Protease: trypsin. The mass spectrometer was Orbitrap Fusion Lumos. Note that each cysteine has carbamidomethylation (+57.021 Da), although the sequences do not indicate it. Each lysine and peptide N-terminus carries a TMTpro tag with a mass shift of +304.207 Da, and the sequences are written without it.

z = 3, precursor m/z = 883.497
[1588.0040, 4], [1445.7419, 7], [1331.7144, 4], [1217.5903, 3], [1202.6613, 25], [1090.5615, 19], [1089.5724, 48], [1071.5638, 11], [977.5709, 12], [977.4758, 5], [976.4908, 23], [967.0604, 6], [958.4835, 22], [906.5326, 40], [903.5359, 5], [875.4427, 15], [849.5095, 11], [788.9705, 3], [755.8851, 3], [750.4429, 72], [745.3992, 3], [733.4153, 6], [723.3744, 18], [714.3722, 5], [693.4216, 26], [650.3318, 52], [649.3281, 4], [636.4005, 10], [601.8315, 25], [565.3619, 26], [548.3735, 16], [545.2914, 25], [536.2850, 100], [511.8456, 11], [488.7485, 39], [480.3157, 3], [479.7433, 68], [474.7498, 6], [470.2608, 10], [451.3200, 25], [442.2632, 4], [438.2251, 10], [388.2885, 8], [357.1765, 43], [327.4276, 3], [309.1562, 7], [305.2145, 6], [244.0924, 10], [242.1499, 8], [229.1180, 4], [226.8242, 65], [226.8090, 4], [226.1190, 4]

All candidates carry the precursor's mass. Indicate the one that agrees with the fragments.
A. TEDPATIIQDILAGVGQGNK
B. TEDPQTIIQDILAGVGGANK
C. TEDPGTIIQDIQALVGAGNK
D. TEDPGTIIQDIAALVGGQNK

Option B: TEDPQTIIQDILAGVGGANK. Matches among the b and y ions: 5 for A, 14 for B, 6 for C and 6 for D.

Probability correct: 99%
Matched peaks: int. PQ = 226.1190, int. DI = 229.1180, int. IQ = 242.1499, int. QD = 244.0924, cleaved tag = 305.2145, int. IQD = 357.1765, y1 = 451.3200, int. IIQD = 470.2608, y2 = 565.3619, y3 = 636.4005, b3 = 650.3318, y4 = 693.4216, y5-NH3 = 733.4153, y5 = 750.4429, y6 = 849.5095, b5 = 875.4427, y7 = 906.5326, b6-H2O = 958.4835, b6 = 976.4908, y8 = 977.5709, b7-H2O = 1071.5638, b7 = 1089.5724, b8 = 1202.6613, b10 = 1445.7419